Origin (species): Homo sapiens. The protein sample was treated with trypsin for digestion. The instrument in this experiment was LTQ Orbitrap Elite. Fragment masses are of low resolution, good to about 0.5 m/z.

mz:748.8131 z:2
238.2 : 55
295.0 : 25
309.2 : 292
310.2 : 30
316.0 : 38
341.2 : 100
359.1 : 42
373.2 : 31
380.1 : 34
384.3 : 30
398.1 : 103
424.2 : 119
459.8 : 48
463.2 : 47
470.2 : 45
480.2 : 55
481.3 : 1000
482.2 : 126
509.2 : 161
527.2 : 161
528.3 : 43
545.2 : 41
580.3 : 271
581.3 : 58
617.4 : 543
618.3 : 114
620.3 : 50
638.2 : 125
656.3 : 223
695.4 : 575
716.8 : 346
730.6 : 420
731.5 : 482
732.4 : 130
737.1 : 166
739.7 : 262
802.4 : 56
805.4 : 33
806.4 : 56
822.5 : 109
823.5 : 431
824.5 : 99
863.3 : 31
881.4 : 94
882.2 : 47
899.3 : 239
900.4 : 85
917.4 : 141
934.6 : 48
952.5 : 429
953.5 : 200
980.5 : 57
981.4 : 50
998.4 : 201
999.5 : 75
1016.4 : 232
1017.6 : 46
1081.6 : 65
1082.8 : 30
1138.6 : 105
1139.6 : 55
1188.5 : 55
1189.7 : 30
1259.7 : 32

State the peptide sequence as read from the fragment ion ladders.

A neutral mass of 1495.612 Da follows from the precursor at m/z 748.8131 with charge 2+.

y ladder as read from the C-terminus, with water plus a proton (19.018) as the base:
y 238.2: +219.2 = a stretch that the mass alone does not identify
y 309.2: +71.0 = A
y 424.2: +115.0 = D
y 481.3: +57.1 = G
y 580.3: +99.0 = V
y 695.4: +115.1 = D
y 823.5: +128.1 = K/Q
y 952.5: +129.0 = E
y 1081.6: +129.1 = E
y 1138.6: +57.0 = G
From the last y ion to the intact peptide (MH+): 358.0 = a stretch that the mass alone does not identify

b-ion series, N-terminus onward, starting at 1.007 (a proton):
b 359.1: +358.1 = a stretch that the mass alone does not identify
b 545.2: +186.1 = possibly W, or A + D, or E + G, or S + V
b 802.4: +257.2 = possibly A + W, or C(+57.02) + P, or E + K/Q, or R + T
b 917.4: +115.0 = D
b 1016.4: +99.0 = V
b 1188.5: +172.1 = possibly A + T, or D + G
b 1259.7: +71.2 = A
Last b ion to whole peptide (MH+, less water): 218.9 = a stretch that the mass alone does not identify

Sequence with mass gaps: [gap 358.1]GEE(K/Q)DVGDA[gap 219.2].

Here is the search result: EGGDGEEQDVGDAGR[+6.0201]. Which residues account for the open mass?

EGGD weighs 358.112, for the gap of 358.1.
GR[+6.0201] weighs 219.143, for the gap of 219.2.
Peptide mass: 1495.612 Da (calculated).

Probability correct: 99%
Fragment matches: 238.2 y2 +GR[+6.0201], 309.2 y3 +A, 424.2 y4 +D, 481.3 y5 +G, 580.3 y6 +V, 695.4 y7 +D, 823.5 y8 +Q, 952.5 y9 +E, 1081.6 y10 +E, 1138.6 y11 +G, 359.1 b4, 545.2 b6 +GE, 802.4 b8 +EQ, 917.4 b9 +D, 1016.4 b10 +V, 1188.5 b12 +GD, 1259.7 b13 +A, 463.2 y5-H2O, 805.4 y8-H2O, 806.4 y8-NH3, 341.2 b4-H2O, 398.1 b5-H2O, 527.2 b6-H2O, 899.3 b9-H2O, 998.4 b10-H2O, 739.7 parent-H2O^2, 482.2 y5 M+1, 528.3 b6-H2O M+1, 581.3 y6 M+1, 824.5 y8 M+1, 900.4 b9-H2O M+1, 953.5 y9 M+1, 1017.6 b10 M+1, 1082.8 y10 M+1, 1139.6 y11 M+1